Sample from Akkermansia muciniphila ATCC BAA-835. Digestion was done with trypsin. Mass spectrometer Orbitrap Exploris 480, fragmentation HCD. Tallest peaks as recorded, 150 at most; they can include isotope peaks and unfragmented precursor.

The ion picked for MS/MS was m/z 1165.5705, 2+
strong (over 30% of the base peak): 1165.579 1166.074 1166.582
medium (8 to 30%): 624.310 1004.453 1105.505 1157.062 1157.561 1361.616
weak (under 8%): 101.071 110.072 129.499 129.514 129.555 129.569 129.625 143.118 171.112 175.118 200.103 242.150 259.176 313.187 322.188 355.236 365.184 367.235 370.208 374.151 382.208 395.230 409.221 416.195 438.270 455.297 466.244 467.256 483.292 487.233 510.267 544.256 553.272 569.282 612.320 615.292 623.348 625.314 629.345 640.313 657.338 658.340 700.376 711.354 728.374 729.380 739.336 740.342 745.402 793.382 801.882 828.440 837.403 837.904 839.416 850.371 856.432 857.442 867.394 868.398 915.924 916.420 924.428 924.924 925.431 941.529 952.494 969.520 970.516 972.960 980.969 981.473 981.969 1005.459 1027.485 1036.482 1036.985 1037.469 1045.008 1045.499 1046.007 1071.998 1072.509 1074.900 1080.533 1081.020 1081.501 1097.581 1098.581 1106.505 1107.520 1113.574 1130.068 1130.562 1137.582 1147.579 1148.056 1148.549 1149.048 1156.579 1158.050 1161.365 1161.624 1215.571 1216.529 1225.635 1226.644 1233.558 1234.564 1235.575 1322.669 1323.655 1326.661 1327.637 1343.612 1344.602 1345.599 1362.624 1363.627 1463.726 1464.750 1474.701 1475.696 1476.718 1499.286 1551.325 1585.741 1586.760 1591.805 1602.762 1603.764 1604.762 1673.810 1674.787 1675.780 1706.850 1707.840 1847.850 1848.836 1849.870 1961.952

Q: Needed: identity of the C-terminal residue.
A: That is arginine (R).

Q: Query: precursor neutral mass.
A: 2329.126 Da [(m/z − 1.00728) × 2].

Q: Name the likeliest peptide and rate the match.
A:
* GLAQLC[+71.0371]AQIQQTHQDASGSFR (90%)

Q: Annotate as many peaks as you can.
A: imm. Q = 101.071, imm. H = 110.072, a2 = 143.118, b2 = 171.112, y1 = 175.118, int(AQ) = 200.103, b3 = 242.150, int(LAQ) = 313.187, y2 = 322.188, b4 = 370.208, int(C[+71.0371]AQ) = 374.151, y3 = 409.221, int(QLC[+71.0371]) = 416.195, a5 = 455.297, y4 = 466.244, b5 = 483.292, int(AQLC[+71.0371]) = 487.233, y10-H2O++ = 544.256, y5 = 553.272, y6 = 624.310, y6 isotope = 625.314, a6 = 629.345, b6-NH3 = 640.313, b6 = 657.338, b6 isotope = 658.340, a7 = 700.376, b7-NH3 = 711.354, b7 = 728.374, b7 isotope = 729.380, y7 = 739.336, y7 isotope = 740.342, y14++ = 801.882, a8 = 828.440, y15++ = 837.403, y15++ isotope = 837.904, b8-NH3 = 839.416, y8-NH3 = 850.371, b8 = 856.432, b8 isotope = 857.442, y8 = 867.394, y8 isotope = 868.398, y16-NH3++ = 915.924, y16-NH3++ isotope = 916.420, y16++ = 924.428, y16++ isotope = 924.924, y16++ 2nd isotope = 925.431, a9 = 941.529, b9-NH3 = 952.494, b9 = 969.520, b9 isotope = 970.516, y17++ = 980.969, y17++ isotope = 981.473, y17++ 2nd isotope = 981.969, y9 = 1004.453, y9 isotope = 1005.459, y18-NH3++ = 1036.482, y18-NH3++ isotope = 1036.985, y18++ = 1045.008, y19-NH3++ = 1071.998, b10 = 1097.581, b10 isotope = 1098.581, y10 = 1105.505, y10 isotope = 1106.505, precursor-NH3++ = 1157.062, precursor-NH3++ isotope = 1157.561, y11-NH3 = 1216.529, b11 = 1225.635, b11 isotope = 1226.644, y11 = 1233.558, y11 isotope = 1234.564, y11 2nd isotope = 1235.575, y12-H2O = 1343.612, y12-NH3 = 1344.602, y12-NH3 isotope = 1345.599, y12 = 1361.616, y12 isotope = 1362.624, y12 2nd isotope = 1363.627, b13 = 1463.726, y13 = 1474.701, y13 isotope = 1475.696, y14-NH3 = 1585.741, b14 = 1591.805, y14 = 1602.762, y14 isotope = 1603.764, y14 2nd isotope = 1604.762, y15 = 1673.810, y16 = 1847.850

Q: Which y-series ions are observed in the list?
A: y1, y2, y3, y4, y5, y6, y7, y8, y9, y10, y11, y12, y13, y14, y15, y16, y17 and y18.

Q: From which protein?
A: RNA polymerase sigma factor SigA (sigA, B2UM02), residues 322 to 342.

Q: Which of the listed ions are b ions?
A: b2, b3, b4, b5, b6, b7, b8, b9, b10, b11, b13 and b14.

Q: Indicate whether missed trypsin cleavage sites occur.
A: Zero missed sites.